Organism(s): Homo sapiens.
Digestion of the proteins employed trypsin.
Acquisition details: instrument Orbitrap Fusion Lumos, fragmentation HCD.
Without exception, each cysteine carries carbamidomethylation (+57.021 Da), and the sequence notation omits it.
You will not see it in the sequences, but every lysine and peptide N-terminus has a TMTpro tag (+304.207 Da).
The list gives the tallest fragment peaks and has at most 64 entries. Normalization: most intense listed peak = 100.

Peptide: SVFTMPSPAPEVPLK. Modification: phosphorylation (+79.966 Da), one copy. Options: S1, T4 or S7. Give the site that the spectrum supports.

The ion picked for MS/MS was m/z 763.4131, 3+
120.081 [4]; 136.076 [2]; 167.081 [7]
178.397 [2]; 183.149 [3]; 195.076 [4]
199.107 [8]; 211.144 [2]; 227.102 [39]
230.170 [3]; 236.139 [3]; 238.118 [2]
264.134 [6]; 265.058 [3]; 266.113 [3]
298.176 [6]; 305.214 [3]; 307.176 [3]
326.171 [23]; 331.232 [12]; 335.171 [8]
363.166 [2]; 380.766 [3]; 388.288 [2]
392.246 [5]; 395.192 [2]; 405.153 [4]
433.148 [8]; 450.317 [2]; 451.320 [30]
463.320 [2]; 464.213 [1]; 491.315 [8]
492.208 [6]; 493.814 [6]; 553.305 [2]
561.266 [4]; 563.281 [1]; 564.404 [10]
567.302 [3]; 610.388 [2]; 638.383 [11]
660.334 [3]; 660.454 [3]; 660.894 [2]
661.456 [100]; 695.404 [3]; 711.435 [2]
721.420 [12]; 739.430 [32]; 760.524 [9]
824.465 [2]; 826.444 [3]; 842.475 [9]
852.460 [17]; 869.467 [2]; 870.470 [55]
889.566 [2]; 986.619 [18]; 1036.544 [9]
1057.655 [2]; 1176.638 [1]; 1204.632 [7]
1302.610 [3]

The modification must be on S7, not on T4, to fit b4 at 739.430 and b5 at 870.470. There is a fit between b3 at 638.383, b4 at 739.430 and b5 at 870.470 and S7, and none between b3 at 638.383, b4 at 739.430 and b5 at 870.470 and S1. The modified site is S7, giving SVFTMPS[+79.9663]PAPEVPLK.

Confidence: almost certain, 99%
Peak annotations: 661.456 = y3 | 870.470 = b5 | 227.102 = internal PE | 739.430 = b4 | 451.320 = y1 | 326.171 = internal PEV | 986.619 = y6 | 852.460 = b5-H2O | 721.420 = b4-H2O | 331.232 = y3^2+ | 638.383 = b3 | 564.404 = y2 | 760.524 = y4 | 842.475 = a5 | 1036.544 = b7-H3PO4 | 491.315 = b2 | 199.107 = internal PE-CO | 433.148 = internal PS[+79.9663]PA | 1204.632 = b9-H3PO4 | 493.814 = y6^2+ | 392.246 = b1 | 120.081 = imm. F | 183.149 = internal PL-CO | 265.058 = internal PS[+79.9663] | 305.214 = tag ion | 1302.610 = b9 | 380.766 = y4^2+ | 1057.655 = y7 | 711.435 = a4 | 660.894 = y10-H3PO4^2+ | 610.388 = a3 | 889.566 = y5 | 463.320 = a2 | 395.192 = internal PAPE | 211.144 = internal PL